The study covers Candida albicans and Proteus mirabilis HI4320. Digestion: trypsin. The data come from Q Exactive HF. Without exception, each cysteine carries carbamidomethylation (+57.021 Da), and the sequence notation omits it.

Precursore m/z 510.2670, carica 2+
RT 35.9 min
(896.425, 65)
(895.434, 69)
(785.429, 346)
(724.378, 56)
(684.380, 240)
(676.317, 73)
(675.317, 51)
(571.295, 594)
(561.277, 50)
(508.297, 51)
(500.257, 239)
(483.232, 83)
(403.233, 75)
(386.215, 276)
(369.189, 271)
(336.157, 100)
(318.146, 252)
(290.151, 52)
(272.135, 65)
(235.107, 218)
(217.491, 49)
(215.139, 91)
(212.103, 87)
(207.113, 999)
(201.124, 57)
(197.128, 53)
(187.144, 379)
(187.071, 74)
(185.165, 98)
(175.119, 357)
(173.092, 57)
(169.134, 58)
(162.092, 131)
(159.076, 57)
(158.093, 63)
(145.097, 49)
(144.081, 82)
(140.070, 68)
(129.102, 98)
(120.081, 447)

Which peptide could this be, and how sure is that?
{"SFTLANPNR": 0.99}

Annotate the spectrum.
immonium F at 120.081 | y1-NH3 at 158.093 | y1 at 175.119 | int(TL-CO) at 187.144 | int(TL-H2O) at 197.128 | a2 at 207.113 | int(NP) at 212.103 | int(TL) at 215.139 | b2 at 235.107 | y2-NH3 at 272.135 | b3-H2O at 318.146 | b3 at 336.157 | y3-NH3 at 369.189 | y3 at 386.215 | y4-NH3 at 483.232 | y4 at 500.257 | y5 at 571.295 | y6 at 684.380 | y7 at 785.429

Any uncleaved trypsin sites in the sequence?
Missed cleavages: none.

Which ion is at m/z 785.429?
You are looking at y7 at m/z 785.429, which corresponds to the last 7 residues (TLANPNR), charge 1+.

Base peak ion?
The identity of the m/z 207.113 peak is a2: the first 2 residues (SF), charge 1+, minus CO.